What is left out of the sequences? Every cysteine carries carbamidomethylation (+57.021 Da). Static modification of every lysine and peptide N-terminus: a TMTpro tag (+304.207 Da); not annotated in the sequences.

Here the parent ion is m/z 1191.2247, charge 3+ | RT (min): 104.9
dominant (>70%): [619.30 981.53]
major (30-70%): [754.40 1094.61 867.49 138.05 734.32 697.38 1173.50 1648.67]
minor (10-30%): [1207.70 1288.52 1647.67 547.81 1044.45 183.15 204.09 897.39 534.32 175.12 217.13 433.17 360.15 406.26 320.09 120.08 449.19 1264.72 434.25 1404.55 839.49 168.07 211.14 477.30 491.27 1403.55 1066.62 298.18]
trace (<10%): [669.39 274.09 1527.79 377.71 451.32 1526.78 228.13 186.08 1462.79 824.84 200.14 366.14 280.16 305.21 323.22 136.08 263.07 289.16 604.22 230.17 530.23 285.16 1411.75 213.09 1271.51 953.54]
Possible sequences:
  TAGYGINILGM[+15.9949]DPLSTPFDN[+0.9840]EFYN[+0.9840]GLCNR (confident, 98%)
Mods: oxidation on M11, deamidation on N20 and deamidation on N24
Calculated mass: 3570.6608 Da
Precursor mass error: -2.4 ppm
Backbone bonds with an ion: 23 of 28
Species: Homo sapiens
Neutral mass: 3570.652 Da
Residues whose order the peaks leave open: P13-T16, P17-F18, G25-L26
Explained peaks: 175.12 is y1; 289.16 is y2; 449.19 is y3; 619.30 is y5; 734.32 is y6; 897.39 is y7; 1044.45 is y8; 1173.50 is y9; 1288.52 is y10; 1403.55 is y11; 1647.67 is y13; 406.26 is b1; 477.30 is b2; 534.32 is b3; 697.38 is b4; 754.40 is b5; 867.49 is b6; 981.53 is b7; 1094.61 is b8; 1207.70 is b9; 1264.72 is b10; 1411.75 is b11; 1526.78 is b12; 1462.79 is b12-CH4SO; 669.39 is a4; 839.49 is a6; 953.54 is a7; 1066.62 is a8; 183.15 is int(PL-CO); 200.14 is int(IN-CO); 211.14 is int(PL); 213.09 is int(DP); 228.13 is int(IN); 263.07 is int(M[+15.9949]D); 280.16 is int(PLS-H2O); 285.16 is int(GIN); 298.18 is int(PLS); 320.09 is int(GM[+15.9949]D); 360.15 is int(PFD); 433.17 is int(LGM[+15.9949]D); 604.22 is int(PFDN[+0.9840]E); 120.08 is immonium F; 136.08 is immonium Y; 305.21 is tag ion; 1404.55 is y11 13C; 1527.79 is b12 13C; 1648.67 is y13 13C

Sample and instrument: Taxonomy: Homo sapiens. Proteins were subjected to digestion with trypsin. Peptides were fragmented with HCD and the spectra were recorded on Orbitrap Exploris 480.